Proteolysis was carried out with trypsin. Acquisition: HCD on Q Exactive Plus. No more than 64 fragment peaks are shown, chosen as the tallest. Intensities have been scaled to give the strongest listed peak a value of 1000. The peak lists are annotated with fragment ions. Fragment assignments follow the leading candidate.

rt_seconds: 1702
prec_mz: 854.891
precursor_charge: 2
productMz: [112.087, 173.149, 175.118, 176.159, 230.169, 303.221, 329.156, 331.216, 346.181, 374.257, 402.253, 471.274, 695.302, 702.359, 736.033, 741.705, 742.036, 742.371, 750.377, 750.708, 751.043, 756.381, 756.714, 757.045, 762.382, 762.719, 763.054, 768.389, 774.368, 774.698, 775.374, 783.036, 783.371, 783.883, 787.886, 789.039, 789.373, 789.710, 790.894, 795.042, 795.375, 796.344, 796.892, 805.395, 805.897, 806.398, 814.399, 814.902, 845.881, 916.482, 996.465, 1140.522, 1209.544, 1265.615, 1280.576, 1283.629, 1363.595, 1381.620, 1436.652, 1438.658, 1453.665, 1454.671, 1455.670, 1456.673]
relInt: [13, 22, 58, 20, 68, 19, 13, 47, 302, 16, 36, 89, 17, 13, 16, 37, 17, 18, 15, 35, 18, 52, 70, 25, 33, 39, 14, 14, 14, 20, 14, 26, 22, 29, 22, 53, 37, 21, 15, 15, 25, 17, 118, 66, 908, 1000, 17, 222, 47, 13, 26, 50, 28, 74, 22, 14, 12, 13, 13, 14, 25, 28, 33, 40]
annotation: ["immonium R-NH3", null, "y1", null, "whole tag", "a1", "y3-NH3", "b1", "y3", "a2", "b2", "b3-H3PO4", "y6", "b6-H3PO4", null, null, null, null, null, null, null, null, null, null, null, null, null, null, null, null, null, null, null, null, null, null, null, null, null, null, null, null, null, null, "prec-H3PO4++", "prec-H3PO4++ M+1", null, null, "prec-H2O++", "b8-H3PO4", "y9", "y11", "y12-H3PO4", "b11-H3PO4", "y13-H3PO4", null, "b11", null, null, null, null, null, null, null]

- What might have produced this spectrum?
  1. [TMT6plex]-TAS[Phospho]GSSITSFDGNR (secure, 98%)